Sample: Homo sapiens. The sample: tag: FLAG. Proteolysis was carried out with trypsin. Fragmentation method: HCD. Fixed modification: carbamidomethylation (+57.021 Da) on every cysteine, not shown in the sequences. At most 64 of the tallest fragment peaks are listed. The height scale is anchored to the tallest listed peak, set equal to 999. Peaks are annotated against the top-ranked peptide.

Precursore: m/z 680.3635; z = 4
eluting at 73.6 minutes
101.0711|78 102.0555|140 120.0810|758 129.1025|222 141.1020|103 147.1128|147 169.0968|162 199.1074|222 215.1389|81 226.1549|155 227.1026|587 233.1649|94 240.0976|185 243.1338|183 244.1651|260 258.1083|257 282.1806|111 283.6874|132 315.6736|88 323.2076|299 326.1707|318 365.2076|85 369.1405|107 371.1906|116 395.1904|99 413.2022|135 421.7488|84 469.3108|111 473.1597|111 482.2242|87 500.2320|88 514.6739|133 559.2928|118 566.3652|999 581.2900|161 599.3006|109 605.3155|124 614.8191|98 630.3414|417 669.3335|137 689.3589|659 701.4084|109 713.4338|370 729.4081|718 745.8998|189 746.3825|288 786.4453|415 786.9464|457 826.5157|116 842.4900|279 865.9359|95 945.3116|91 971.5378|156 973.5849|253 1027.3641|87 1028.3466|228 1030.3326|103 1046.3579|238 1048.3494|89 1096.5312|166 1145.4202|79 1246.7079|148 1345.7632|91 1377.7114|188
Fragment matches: 101.0711 immonium Q | 102.0555 immonium E | 129.1025 y1-H2O | 147.1128 y1 | 282.1806 internal LPA | 315.6736 b6(2+) | 365.2076 b7(2+) | 371.1906 internal LEQ | 421.7488 b8(2+) | 500.2320 internal LEQE | 605.3155 y10(2+) | 614.8191 b11(2+) | 630.3414 b6 | 669.3335 y5 | 689.3589 y12(2+) | 701.4084 a7 | 729.4081 b7 | 745.8998 y13(2+) | 842.4900 b8 | 865.9359 y15-NH3(2+) | 971.5378 b9 | 1096.5312 y9 | 1377.7114 y12
Matches: {"RAM(+15.99)LAAVLEQELPALAENLHQEQK": 0.90}
Mods: oxidation on M3
Formula: C117H196N34O38S
Monoisotopic mass: 2717.4170 Da
Precursor error: +2.9 ppm
Share of listed intensity explained: 33%
From protein: Mitogen-activated protein kinase kinase kinase 6 (MAP3K6, O95382)
Position in protein: 1001-1024
Observed mass: 2717.425 Da
Residues whose order the peaks leave open: R1-A6, Q10-E11, P13-A14, A16-L19, H20-Q23